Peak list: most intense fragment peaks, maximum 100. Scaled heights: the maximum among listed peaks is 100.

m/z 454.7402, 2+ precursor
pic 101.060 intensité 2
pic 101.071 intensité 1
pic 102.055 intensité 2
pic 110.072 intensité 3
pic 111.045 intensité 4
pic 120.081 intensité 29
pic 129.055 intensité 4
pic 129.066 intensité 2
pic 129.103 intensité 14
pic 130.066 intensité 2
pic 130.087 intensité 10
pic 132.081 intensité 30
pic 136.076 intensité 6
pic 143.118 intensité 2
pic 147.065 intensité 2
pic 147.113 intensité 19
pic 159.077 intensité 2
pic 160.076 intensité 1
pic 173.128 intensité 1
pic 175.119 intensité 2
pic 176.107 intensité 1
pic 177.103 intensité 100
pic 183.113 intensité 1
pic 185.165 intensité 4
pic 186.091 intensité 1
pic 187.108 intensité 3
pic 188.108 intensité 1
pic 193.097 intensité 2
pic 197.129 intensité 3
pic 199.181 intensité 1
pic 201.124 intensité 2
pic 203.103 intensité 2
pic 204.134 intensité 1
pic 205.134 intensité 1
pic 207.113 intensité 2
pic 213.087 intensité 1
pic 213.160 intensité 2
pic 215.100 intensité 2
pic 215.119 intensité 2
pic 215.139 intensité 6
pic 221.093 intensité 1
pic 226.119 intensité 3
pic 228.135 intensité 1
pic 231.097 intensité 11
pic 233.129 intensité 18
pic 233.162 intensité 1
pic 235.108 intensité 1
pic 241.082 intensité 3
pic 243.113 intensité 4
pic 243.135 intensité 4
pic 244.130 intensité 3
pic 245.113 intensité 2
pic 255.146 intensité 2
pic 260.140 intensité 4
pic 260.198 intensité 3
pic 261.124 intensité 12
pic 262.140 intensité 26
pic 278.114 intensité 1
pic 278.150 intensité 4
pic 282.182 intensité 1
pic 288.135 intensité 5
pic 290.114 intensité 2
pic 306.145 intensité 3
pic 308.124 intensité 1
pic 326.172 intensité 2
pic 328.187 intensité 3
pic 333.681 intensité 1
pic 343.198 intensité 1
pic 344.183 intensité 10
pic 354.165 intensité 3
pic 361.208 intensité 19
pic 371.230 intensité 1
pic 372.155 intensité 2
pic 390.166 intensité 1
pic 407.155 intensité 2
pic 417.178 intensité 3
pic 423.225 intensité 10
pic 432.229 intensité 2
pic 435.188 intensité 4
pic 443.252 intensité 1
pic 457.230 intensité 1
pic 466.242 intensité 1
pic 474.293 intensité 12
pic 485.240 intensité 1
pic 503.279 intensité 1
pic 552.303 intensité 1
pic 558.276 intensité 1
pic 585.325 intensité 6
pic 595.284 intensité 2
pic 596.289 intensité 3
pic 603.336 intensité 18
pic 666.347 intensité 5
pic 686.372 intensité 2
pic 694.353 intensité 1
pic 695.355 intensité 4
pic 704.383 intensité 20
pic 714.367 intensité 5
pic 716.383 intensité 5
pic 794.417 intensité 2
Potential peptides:
1) (+57.02)-FTEIVDK (prob. 0.90)
Modified residues: carbamidomethylation on the N-terminus
Chemical formula: C41H65N9O14
Theoretical neutral mass: 907.4651 Da
Error: +0.8 ppm
Bonds covered: 6 of 6
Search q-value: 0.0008
Order not shown by the fragments: none
Annotated peaks: y1 (147.113), y2 (262.140), y3 (361.208), y4 (474.293), y5 (603.336), y6 (704.383), b2 (306.145), b3 (435.188), y1-H2O (129.103), y1-NH3 (130.087), y2-H2O (244.130), y2-NH3 (245.113), y3-H2O (343.198), y3-NH3 (344.183), y5-H2O (585.325), y6-H2O (686.372), b2-H2O (288.135), b3-H2O (417.178), a1 (177.103), a2 (278.150), IV-CO internal (185.165), TE-CO internal (203.103), TE-H2O internal (213.087), IV internal (213.160), EI-CO internal (215.139), TE internal (231.097), EI internal (243.135), IVD internal (328.187), TEIV internal (443.252), EIVD internal (457.230), immonium E (102.055), immonium F (120.081)

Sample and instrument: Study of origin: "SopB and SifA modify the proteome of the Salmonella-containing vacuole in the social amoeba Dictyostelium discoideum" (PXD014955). Species in the dataset: Dictyostelium discoideum and Salmonella enterica subsp. enterica serovar Typhimurium str. 14028S. Conditions of this sample: fraction: gel slice 4. Enzyme: trypsin. Mass spectrometer Q Exactive, fragmentation HCD.